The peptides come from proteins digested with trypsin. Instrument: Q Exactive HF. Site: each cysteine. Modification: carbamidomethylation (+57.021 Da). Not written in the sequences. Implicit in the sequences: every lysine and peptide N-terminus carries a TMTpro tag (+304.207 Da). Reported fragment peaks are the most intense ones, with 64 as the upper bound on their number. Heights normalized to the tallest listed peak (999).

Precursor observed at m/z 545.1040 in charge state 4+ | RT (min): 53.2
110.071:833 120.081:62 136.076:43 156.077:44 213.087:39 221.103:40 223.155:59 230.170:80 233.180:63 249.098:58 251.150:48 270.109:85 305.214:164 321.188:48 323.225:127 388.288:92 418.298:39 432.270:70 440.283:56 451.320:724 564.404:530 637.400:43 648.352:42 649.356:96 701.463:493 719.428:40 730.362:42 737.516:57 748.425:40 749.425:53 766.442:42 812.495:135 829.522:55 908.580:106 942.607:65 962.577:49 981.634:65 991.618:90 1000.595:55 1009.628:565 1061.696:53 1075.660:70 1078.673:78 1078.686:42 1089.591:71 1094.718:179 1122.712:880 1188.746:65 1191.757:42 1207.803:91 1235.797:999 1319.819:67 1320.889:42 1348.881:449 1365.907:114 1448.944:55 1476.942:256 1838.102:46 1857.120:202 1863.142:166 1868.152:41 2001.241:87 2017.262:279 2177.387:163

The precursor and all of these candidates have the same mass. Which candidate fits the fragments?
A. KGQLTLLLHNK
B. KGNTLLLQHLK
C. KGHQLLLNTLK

B, sequence KGNTLLLQHLK.

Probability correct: 99%
Marked peaks: y1 at 451.320, y2 at 564.404, y3 at 701.463, y4 at 829.522, y5 at 942.607, b1 at 737.516, b3 at 908.580, b4 at 1009.628, b5 at 1122.712, b6 at 1235.797, b7 at 1348.881, b8 at 1476.942, y4-NH3 at 812.495, b4-H2O at 991.618, a4 at 981.634, a5 at 1094.718, a6 at 1207.803, a7 at 1320.889, a8 at 1448.944, p at 2177.387, internal HL-CO at 223.155, internal HL at 251.150, immonium H at 110.071, cleaved tag at 305.214